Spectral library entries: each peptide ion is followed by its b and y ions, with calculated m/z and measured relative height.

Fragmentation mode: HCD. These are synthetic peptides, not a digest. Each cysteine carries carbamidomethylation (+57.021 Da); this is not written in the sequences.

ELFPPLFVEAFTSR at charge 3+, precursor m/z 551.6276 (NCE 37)
(175.119 : 677) [y1]
(262.151 : 470) [y2]
(510.267 : 525) [y4]
(581.304 : 756) [y5]
(584.308 : 366) [b5]
(632.340 : 349) [y11++]
(697.392 : 533) [b6]
(710.347 : 999) [y6]
(809.415 : 459) [y7]
(844.460 : 547) [b7]
(956.484 : 368) [y8]

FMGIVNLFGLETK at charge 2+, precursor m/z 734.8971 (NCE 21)
(147.113 : 80) [y1]
(248.160 : 105) [y2]
(279.116 : 384) [b2]
(336.138 : 362) [b3]
(377.203 : 184) [y3]
(449.222 : 470) [b4]
(490.287 : 40) [y4]
(547.309 : 271) [y5]
(548.290 : 260) [b5]
(595.843 : 100) [y11++]
(661.363 : 166) [y12++]
(694.377 : 426) [y6]
(775.417 : 163) [b7]
(807.461 : 144) [y7]
(921.504 : 565) [y8]
(922.486 : 252) [b8]
(1020.572 : 999) [y9]
(1092.591 : 44) [b10]
(1133.656 : 82) [y10]
(1190.678 : 808) [y11]
(1221.634 : 62) [b11]

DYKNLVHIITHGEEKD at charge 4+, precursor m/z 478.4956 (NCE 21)
(134.045 : 167) [y1]
(262.140 : 66) [y2]
(279.098 : 120) [b2]
(289.127 : 54) [y5++]
(393.532 : 605) [y10+++]
(435.727 : 424) [b7++]
(445.579 : 339) [b11+++]
(464.586 : 92) [b12+++]
(464.722 : 252) [y8++]
(492.269 : 114) [b8++]
(502.263 : 183) [y13+++]
(521.264 : 553) [y9++]
(544.962 : 999) [y14+++]
(577.246 : 328) [y5]
(589.794 : 868) [y10++]
(593.313 : 334) [b15+++]
(599.316 : 302) [y15+++]
(634.320 : 299) [b5]
(733.388 : 167) [b6]

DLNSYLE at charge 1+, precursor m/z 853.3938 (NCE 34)
(148.060 : 83) [y1]
(229.118 : 999) [b2]
(261.145 : 449) [y2]
(343.161 : 798) [b3]
(424.208 : 61) [y3]
(430.193 : 797) [b4]
(511.240 : 15) [y4]
(593.257 : 123) [b5]
(706.341 : 31) [b6]